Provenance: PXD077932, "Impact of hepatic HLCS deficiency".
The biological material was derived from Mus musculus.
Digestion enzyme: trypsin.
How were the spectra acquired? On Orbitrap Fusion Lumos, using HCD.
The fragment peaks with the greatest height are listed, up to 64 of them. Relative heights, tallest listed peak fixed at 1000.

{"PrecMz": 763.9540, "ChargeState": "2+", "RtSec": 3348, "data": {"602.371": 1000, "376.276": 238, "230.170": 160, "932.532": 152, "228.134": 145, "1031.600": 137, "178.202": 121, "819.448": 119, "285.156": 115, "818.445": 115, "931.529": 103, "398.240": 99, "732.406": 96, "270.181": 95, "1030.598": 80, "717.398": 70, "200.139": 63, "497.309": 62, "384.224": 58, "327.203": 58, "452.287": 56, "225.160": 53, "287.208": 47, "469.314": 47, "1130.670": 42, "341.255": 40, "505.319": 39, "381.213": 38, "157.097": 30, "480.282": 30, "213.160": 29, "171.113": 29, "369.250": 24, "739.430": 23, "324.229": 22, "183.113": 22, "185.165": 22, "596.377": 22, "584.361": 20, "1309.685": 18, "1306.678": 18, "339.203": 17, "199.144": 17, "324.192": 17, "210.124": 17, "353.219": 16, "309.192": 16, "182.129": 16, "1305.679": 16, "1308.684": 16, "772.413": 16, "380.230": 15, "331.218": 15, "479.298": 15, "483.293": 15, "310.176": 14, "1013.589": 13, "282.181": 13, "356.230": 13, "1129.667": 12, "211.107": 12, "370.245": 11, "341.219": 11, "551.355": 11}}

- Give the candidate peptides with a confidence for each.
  {"LGVQVVITDPEK(tmt)": 0.99}

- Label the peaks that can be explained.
  GV internal 157.097; b2 171.113; VI-CO internal 185.165; VV internal 199.144; VQ-CO internal 200.139; VI internal 213.160; VQ internal 228.134; whole tag 230.170; b3 270.181; GVQ internal 285.156; VQV internal 327.203; a4 370.245; y1 376.276; b4-H2O 380.230; b4-NH3 381.213; GVQV internal 384.224; b4 398.240; a5 469.314; b5-H2O 479.298; b5-NH3 480.282; b5 497.309; y2 505.319; y3-H2O 584.361; b6 596.377; y3 602.371; y4 717.398; y5 818.445; y5 13C 819.448; y6 931.529; y7 1030.598; y8 1129.667

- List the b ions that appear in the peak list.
  b2, b3, b4, b5 and b6.

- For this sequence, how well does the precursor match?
  The calculated value is m/z 763.9532, and the resulting error is +1.0 ppm.

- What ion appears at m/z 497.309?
  Peak at m/z 497.309, assigned b5: the first 5 residues (LGVQV), charge 1+.